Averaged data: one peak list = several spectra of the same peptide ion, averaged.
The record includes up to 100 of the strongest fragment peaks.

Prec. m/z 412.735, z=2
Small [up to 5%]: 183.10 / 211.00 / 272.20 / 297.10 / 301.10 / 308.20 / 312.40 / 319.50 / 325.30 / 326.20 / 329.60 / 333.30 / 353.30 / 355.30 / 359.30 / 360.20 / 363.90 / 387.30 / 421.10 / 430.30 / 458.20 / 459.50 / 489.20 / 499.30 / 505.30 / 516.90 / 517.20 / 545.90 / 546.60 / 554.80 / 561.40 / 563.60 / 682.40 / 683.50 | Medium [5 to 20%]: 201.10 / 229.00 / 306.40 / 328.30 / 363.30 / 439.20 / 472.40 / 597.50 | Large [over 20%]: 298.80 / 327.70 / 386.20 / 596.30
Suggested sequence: DLPIPNR, 0.98
PTMs: none
Formula: C36H61N11O11
Monoisotopic mass: 823.4552 Da
Matched intensity: 67%
Identified fragments: y5++ 298.80, y5 596.30, y3 386.20, a2 201.10, b4 439.20, b2 229.00, b2-H2O 211.00, y4 499.30, y2-NH3 272.20, y3 iso1 387.30

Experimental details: Species: Schizosaccharomyces pombe. Fragmented by CID. The fragment scans are low resolution (about ±0.5 m/z).